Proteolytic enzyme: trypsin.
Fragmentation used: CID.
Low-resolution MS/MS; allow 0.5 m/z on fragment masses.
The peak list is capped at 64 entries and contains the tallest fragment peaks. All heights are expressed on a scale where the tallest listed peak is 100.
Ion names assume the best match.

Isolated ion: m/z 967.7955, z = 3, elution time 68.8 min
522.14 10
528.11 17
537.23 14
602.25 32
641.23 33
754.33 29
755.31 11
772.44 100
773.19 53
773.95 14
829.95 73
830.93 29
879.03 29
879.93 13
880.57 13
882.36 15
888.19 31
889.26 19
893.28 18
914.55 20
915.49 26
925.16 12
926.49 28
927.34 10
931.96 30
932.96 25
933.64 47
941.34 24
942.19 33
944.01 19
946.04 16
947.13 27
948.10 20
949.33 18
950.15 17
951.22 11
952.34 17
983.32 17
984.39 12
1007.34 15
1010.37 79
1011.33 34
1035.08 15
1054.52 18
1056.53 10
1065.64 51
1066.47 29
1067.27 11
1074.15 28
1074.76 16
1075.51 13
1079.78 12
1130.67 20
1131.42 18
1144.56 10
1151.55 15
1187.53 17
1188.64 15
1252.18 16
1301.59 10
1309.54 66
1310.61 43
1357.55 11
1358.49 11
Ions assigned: 602.25 y10^2+, 773.19 y13^2+ +PED, 1010.37 y17^2+, 1074.76 y18^2+ +Q, 1187.53 y20^2+ +LL, 1252.18 y21^2+ +E, 1309.54 y22^2+ +D, 528.11 b4, 641.23 b5 +L, 882.36 b7 +LQ
Rank 1: (cam)-ILDELLQTC(cam)VDPEDC(cam)PVC(cam)EVAGRR
Estimated confidence: 40%
Observed mass: 2900.365 Da